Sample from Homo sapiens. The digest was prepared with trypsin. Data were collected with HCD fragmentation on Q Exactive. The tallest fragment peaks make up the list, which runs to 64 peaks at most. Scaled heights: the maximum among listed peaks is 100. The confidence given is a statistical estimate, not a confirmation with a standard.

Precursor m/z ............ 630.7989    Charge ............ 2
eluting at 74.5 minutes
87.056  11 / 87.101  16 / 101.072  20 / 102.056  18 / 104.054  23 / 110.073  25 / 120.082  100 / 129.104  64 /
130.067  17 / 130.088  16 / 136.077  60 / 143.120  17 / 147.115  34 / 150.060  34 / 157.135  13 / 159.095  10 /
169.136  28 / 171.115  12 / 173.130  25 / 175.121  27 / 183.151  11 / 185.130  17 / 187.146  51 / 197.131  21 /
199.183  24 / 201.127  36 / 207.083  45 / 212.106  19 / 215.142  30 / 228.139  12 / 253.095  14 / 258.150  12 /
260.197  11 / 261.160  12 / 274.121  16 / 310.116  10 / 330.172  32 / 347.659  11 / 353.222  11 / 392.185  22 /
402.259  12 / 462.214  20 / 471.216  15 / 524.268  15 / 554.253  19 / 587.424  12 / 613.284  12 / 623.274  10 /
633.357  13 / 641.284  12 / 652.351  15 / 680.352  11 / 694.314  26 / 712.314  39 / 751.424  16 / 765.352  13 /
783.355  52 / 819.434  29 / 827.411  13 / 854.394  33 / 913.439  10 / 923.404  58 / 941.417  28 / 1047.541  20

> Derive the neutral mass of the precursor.
Multiplying (m/z − 1.00728) by 2 gives a neutral mass of 1259.583 Da.

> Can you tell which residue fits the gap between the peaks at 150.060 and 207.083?
Observed 57.023, residue mass 57.021, matched to glycine (G).

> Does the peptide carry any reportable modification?
No.

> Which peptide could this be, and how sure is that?
DHGMLSAAASLGM (prob. 99%)

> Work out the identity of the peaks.
y1 +M: 150.060
y2 +G: 207.083
b2 +DH: 253.095
b3 +G: 310.116
b5 +ML: 554.253
b6 +S: 641.284
b7 +A: 712.314
b8 +A: 783.355
b8^2: 392.185
b9 +A: 854.394
b10 +S: 941.417
b10^2: 471.216
b6-18: 623.274
b7-18: 694.314
b7-18^2: 347.659
b8-18: 765.352
b10-18: 923.404
b10-18^2: 462.214
a6: 613.284
int. SLG: 258.150
M immonium: 104.054
H immonium: 110.073

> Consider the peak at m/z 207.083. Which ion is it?
The ion at m/z 207.083 is y2, corresponding to the last 2 residues (GM), charge 1+.

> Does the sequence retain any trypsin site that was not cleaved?
There are none.

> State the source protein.
26S proteasome non-ATPase regulatory subunit 2 (PSMD2, Q13200), residues 404 to 416.

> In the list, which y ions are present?
y1 and y2.